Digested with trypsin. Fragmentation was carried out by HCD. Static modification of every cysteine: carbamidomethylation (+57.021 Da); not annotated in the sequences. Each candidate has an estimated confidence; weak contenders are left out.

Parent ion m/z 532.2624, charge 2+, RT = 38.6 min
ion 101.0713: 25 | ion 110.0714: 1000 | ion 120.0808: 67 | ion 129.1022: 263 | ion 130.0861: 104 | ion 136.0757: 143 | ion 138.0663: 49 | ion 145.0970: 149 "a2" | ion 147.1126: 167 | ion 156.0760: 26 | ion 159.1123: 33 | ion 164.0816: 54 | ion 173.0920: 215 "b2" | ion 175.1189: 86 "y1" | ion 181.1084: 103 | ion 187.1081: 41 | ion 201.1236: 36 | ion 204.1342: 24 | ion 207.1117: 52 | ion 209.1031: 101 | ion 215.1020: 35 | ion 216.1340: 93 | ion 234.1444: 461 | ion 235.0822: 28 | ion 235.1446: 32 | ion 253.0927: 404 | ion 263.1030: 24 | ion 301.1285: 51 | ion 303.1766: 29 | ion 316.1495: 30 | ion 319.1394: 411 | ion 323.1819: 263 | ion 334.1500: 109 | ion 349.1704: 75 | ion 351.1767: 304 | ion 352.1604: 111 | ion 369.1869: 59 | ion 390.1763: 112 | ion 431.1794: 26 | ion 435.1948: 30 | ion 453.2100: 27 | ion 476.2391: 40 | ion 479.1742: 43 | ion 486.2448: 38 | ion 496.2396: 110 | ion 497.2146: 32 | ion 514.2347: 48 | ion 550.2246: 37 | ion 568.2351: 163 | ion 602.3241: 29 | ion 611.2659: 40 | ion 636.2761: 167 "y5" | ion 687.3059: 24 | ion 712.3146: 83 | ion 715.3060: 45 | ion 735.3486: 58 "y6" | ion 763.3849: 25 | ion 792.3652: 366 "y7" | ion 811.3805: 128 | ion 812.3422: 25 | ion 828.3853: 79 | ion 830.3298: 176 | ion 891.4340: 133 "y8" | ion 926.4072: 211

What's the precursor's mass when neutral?
A neutral mass of 1062.510 Da follows from (m/z − 1.00728) × 2.

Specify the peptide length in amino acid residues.
Number of residues: 10.

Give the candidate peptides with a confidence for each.
  TAVGVCATER | 99%